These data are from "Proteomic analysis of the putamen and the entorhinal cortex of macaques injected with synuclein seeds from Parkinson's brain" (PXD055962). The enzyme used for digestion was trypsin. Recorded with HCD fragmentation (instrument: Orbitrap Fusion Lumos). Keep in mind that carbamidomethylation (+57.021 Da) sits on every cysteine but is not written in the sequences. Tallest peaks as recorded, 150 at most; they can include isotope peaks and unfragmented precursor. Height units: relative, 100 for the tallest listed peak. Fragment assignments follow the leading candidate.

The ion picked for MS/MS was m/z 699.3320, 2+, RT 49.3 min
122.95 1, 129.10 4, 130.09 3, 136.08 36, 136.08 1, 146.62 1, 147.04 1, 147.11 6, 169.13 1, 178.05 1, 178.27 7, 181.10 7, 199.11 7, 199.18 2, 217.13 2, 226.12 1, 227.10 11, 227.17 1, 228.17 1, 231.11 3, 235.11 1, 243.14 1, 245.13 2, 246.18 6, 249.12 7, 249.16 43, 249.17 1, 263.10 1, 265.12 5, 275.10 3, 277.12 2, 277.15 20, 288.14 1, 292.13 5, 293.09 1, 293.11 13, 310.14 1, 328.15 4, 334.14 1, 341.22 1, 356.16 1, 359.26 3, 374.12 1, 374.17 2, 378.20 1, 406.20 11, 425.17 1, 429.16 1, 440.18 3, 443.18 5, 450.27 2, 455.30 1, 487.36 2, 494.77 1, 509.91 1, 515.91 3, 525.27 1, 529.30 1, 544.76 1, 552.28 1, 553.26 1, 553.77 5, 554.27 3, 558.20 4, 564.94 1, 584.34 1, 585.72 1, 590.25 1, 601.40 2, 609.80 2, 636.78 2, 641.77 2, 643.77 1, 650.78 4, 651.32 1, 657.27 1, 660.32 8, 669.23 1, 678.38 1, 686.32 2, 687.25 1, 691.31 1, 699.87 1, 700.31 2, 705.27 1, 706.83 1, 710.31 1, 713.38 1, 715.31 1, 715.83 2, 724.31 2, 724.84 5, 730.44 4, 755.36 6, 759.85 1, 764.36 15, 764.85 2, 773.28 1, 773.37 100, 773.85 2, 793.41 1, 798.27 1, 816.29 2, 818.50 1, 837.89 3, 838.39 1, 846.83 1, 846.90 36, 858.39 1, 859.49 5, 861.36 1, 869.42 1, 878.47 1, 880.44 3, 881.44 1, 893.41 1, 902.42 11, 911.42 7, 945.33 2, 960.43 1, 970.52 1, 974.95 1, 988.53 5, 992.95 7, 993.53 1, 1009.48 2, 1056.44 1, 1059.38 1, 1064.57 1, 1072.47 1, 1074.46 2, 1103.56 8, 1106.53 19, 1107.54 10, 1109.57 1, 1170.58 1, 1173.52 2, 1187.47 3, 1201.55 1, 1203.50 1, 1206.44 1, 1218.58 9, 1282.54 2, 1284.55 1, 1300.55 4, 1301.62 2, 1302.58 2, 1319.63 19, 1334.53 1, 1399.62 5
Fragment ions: y(1) +K = 147.11; y(2) +V = 246.18; y(4) +GF = 450.27; y(6) +ID = 678.38; y(7) +D = 793.41; y(8) +S = 880.44; y(9) +E = 1009.48; y(10) +P = 1106.53; y(10)²⁺ = 553.77; b(2) +YQ = 292.13; y(1)-H2O = 129.10; y(1)-NH3 = 130.09; y(2)-H2O = 228.17; y(10)-H2O²⁺ = 544.76; b(2)-NH3 = 275.10; imm. Y = 136.08; y(10)²⁺ 13C = 554.27; y(8) 13C = 881.44; y(10) 13C = 1107.54
Matches: {"YQPESDIDGFVK": "very strong"}
PTMs: none
Elemental formula: C63H92N14O22
Calculated monoisotopic mass: 1396.6511 Da
Mass error: -1.2 ppm
Intensity explained: 17%
Cleavages seen: 8 of 11
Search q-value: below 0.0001
Observed mass: 1396.649 Da
Likely interfering peptide: IYEFPETDDEEENKLVK (3+), giving b(2) = 277.15; y(3) = 359.26; b(3) = 406.20; y(4) = 487.36; b(4) = 553.26; y(5) = 601.40; y(6) = 730.44; y(7) = 859.49; y(8) = 988.53; y(9) = 1103.56; y(10) = 1218.58; y(11) = 1319.63